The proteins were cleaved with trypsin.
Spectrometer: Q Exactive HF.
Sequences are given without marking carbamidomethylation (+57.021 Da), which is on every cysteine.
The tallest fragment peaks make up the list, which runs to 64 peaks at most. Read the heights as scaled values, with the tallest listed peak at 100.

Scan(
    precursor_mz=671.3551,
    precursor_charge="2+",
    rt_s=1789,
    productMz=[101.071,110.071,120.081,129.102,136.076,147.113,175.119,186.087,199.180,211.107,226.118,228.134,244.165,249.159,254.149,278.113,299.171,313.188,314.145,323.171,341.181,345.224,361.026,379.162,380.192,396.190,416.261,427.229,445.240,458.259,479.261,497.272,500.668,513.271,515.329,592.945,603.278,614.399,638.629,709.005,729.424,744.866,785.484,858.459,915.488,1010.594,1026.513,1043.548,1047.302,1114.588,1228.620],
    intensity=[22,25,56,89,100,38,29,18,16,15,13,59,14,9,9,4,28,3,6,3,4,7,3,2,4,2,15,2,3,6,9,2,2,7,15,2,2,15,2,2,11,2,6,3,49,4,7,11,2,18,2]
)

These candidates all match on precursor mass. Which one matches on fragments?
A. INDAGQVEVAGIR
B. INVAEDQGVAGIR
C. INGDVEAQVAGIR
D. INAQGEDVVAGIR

Candidate D.

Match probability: 0.90
Ions assigned:
175.119 → y1 +R
345.224 → y3 +GI
416.261 → y4 +A
515.329 → y5 +V
614.399 → y6 +V
729.424 → y7 +D
858.459 → y8 +E
915.488 → y9 +G
1043.548 → y10 +Q
1114.588 → y11 +A
1228.620 → y12 +N
228.134 → b2 +IN
299.171 → b3 +A
427.229 → b4 +Q
1026.513 → y10-NH3
513.271 → y10-H2O^2+
211.107 → b2-NH3
314.145 → int NAQ
101.071 → immonium Q